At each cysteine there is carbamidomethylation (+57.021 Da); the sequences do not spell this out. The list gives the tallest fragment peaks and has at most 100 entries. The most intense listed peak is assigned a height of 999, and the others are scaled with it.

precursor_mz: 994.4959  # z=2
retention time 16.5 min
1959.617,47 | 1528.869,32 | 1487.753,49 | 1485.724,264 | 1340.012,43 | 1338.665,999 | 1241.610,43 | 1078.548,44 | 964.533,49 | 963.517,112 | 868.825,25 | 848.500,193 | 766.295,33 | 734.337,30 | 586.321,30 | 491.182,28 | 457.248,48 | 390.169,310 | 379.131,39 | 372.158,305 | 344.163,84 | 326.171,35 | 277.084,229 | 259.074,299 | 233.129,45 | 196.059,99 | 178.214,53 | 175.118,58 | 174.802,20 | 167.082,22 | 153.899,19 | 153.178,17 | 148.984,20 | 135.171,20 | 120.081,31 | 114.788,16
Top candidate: EM(ox)LLFPYDDFQTAILR
Match confidence: 60%
Could also be: EM(ox)LLFPYDDFQTALLR, 40%
Mass alone cannot separate the I and L versions.
Measured neutral mass: 1986.977 Da
Explained peaks (first sequence): {"y1 +R": 175.12, "y7": 848.50, "y8 +D": 963.52, "y9 +D": 1078.55, "y10 +Y": 1241.61, "y11 +P": 1338.67, "y12 +F": 1485.72, "b2 +EM(ox)": 277.08, "b3 +L": 390.17, "b2-H2O": 259.07, "b3-CH4SO": 326.17, "b3-H2O": 372.16, "b5-CH4SO": 586.32, "imm F": 120.08}

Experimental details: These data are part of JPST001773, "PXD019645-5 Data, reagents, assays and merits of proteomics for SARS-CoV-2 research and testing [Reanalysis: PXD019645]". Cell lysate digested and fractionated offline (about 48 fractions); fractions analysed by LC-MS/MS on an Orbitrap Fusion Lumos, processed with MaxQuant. Enzymatic digestion was performed using trypsin. Recorded on Orbitrap Fusion Lumos.